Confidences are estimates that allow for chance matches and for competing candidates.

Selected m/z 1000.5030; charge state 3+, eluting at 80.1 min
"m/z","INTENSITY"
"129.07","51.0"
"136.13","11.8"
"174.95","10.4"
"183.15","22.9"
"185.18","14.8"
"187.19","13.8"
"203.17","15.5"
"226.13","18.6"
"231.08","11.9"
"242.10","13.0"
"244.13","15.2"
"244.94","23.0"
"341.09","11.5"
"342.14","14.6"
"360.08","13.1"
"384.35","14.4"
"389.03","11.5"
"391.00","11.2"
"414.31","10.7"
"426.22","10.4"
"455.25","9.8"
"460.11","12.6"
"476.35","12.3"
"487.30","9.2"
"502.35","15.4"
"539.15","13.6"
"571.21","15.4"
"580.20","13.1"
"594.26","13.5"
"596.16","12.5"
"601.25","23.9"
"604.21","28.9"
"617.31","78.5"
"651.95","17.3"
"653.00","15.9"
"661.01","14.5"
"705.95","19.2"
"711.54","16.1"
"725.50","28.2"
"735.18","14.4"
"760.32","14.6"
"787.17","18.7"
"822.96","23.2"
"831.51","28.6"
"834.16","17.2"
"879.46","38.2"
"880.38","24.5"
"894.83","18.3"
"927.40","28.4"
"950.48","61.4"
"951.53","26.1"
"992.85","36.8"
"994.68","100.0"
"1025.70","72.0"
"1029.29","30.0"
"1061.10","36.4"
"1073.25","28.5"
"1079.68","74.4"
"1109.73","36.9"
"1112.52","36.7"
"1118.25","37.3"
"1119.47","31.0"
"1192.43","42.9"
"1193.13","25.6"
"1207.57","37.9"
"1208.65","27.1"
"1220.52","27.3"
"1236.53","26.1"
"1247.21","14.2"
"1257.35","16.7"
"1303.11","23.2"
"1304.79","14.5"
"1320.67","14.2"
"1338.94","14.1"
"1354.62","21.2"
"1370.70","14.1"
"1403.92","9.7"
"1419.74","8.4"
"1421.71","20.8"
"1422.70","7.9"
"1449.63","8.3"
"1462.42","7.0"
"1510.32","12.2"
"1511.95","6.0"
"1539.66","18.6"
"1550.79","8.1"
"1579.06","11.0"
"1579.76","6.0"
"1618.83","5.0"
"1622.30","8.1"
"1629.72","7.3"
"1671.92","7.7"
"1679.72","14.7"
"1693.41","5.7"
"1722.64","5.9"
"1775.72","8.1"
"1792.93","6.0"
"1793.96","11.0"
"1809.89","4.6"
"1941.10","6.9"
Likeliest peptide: TLFVRGLSEDTTEETLKEAFDGSINAR (99%)
Chemical formula: C129H207N35O47 | Calculated monoisotopic mass: 2998.4884 Da | Explained intensity: 43% | Order taken from the database: T1-E9, D10-E13, T15-L16, F20-G22, S23-I24, N25-A26
Labelled peaks: precursor-H2O(3+) at 994.68, y6 or b5 at 617.31, y10 at 1079.68, b18(2+) at 1025.70, y9 at 950.48, y22(2+) or b21(2+) at 1192.43, y8 at 879.46, y11 at 1207.57, b19(2+) at 1061.10, b15-H2O(2+) or y15-H2O(2+) at 831.51, b13(2+) at 725.50, b22(2+) at 1220.52, y11 isotope at 1208.65, y9 isotope at 951.53, y8 isotope at 880.38, y13 at 1421.71, y13(2+) at 711.54, b9(2+) at 502.35, y15 or b15 at 1679.72, y3-H2O at 342.14, b12(2+) or y12(2+) at 661.01, y12 or b12 at 1320.67, a2 at 187.19, y3 at 360.08, y1 at 174.95, y4-H2O at 455.25, b13 or y26(2+) at 1449.63, y14 at 1550.79, y13 isotope at 1422.70, b16 at 1792.93

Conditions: Source organism: Xenopus laevis. Digestion was done with trypsin. Acquired on Orbitrap Fusion with HCD. Expect fragment mass errors of up to 0.5 m/z.